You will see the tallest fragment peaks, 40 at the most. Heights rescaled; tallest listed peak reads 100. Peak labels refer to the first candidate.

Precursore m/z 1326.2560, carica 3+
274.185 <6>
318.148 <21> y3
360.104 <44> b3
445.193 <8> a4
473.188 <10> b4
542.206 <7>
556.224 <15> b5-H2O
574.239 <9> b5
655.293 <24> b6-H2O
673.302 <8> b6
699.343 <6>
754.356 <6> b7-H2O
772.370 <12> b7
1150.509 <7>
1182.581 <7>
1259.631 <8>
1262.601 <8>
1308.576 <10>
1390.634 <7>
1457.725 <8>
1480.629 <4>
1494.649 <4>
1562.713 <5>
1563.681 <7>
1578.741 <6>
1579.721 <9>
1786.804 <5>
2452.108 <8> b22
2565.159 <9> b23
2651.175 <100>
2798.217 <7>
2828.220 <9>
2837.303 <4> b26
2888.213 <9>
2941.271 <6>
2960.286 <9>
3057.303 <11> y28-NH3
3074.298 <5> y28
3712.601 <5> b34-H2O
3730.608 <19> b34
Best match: DEDITVVMGVNQDKYDAANHHVISNASC[+57.0215]TTNC[+57.0215]VAPM (90%)
Mods: carbamidomethylation on C28 and carbamidomethylation on C32 | Monoisotopic mass: 3975.7496 Da | Share of listed intensity explained: 47% | From protein: Glyceraldehyde-3-phosphate dehydrogenase 2 (gap2, A0ABY3Z951) | Residues: 126-161 | Protein's organism: Streptomyces rimosus | Observed mass: 3975.746 Da | Cleavage: one end was not made by the enzyme

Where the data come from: Taxonomy: Streptomyces rimosus subsp. rimosus. Sample conditions: material: cells. Digest: trypsin. MS/MS acquired on Q Exactive HF. The peak lists were processed by MaxQuant, which moves fragments of known charge to their 1+ m/z.